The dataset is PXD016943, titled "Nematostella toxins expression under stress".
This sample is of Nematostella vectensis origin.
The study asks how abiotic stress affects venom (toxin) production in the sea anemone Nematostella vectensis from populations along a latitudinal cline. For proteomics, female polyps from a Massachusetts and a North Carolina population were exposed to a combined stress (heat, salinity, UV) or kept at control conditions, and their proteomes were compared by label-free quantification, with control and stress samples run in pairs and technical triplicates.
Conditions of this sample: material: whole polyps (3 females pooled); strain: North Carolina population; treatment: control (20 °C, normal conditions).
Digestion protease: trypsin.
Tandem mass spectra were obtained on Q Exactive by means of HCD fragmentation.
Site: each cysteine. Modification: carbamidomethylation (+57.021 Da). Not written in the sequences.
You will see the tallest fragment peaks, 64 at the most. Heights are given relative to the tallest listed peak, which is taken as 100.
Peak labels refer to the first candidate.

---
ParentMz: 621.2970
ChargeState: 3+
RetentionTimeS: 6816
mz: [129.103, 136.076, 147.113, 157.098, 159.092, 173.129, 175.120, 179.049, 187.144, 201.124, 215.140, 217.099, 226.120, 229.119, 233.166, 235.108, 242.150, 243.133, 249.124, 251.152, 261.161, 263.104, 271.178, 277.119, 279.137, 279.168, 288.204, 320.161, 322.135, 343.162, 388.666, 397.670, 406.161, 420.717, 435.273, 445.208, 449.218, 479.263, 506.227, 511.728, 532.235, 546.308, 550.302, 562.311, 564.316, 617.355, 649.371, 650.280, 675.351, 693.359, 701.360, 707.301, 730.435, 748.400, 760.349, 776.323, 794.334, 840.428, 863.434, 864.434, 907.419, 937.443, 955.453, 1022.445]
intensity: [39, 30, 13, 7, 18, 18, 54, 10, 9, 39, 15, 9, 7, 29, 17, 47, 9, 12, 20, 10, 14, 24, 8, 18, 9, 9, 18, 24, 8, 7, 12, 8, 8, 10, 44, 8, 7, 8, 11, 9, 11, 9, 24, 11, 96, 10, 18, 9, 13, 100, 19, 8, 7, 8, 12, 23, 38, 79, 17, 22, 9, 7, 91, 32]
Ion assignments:
y1 +R: 175.120
y2 +L: 288.204
y3 +F: 435.273
y4 +E: 564.316
y5 +E: 693.359
y6 +F: 840.428
y6++: 420.717
y7 +D: 955.453
b2 +FD: 263.104
b4 +KD: 506.227
b6 +GS: 650.280
b7 +G: 707.301
b8 +S: 794.334
b8++: 397.670
b9 +L: 907.419
b10 +D: 1022.445
b10++: 511.728
y2-NH3: 271.178
y4-H2O: 546.308
y5-H2O: 675.351
y7-H2O: 937.443
b8-H2O: 776.323
b8-H2O++: 388.666
b9-H2O++: 445.208
a2: 235.108
internal-SL-CO: 173.129
internal-SL: 201.124
internal-LD: 229.119
internal-FL-CO: 233.166
internal-FE-CO: 249.124
internal-FL: 261.161
internal-FE: 277.119
internal-FEE: 406.161
Best hit: FDKDGSGSLDFEEFLR
ID confidence: very strong, 99%
Molecular formula: C83H120N20O29 | Calculated mass: 1860.8530 Da | Error: +8.7 ppm | Bonds covered: 12 of 15 | Taxon: Nematostella vectensis | Precursor neutral mass: 1860.869 Da | Termini: one end was not made by the enzyme | Order not fixed by the main ion series: F1-D2, K3-D4, G5-S6